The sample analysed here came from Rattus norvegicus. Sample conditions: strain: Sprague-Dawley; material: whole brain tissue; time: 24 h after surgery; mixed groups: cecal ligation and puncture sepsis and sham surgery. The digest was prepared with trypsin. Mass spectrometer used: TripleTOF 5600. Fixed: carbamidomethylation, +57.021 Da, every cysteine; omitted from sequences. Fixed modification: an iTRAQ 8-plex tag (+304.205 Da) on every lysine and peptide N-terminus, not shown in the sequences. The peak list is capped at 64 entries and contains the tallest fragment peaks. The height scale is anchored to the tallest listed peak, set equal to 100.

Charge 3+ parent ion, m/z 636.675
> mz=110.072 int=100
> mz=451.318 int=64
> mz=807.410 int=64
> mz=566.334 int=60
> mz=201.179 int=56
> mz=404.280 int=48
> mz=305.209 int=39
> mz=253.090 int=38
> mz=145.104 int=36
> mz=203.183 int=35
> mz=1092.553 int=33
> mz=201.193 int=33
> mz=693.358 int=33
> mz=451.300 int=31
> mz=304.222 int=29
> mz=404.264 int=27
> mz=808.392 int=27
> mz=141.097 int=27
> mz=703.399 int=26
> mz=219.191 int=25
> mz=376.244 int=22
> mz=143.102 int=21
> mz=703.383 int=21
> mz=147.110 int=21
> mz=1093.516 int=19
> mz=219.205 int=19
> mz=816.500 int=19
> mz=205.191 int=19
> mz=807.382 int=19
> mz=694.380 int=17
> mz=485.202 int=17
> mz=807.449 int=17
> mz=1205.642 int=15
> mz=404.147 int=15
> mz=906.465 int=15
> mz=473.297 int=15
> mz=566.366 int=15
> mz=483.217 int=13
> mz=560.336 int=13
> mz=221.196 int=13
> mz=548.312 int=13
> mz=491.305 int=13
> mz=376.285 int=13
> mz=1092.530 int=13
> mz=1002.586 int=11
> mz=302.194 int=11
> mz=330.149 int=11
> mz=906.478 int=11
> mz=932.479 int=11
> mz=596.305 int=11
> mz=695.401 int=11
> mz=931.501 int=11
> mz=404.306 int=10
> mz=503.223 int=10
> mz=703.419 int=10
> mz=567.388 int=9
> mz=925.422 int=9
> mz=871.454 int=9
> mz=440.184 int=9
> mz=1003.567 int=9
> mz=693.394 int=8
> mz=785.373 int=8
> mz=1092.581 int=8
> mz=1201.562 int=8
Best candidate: VSSDNVADLHDK, probability 0.99
PTMs: only the fixed ones
Bonds covered: 10 of 11
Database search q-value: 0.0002
Measured neutral mass: 1907.003 Da
Order taken from the database: S3-D4
Peak identities: 451.318 -> y1; 566.334 -> y2; 703.399 -> y3; 816.500 -> y4; 931.501 -> y5; 404.280 -> b1; 491.305 -> b2; 693.358 -> b4; 807.410 -> b5; 906.478 -> b6; 1092.553 -> b8; 1205.642 -> b9; 473.297 -> b2-18; 560.336 -> b3-18; 376.285 -> a1; 110.072 -> imm(H); 305.209 -> intact tag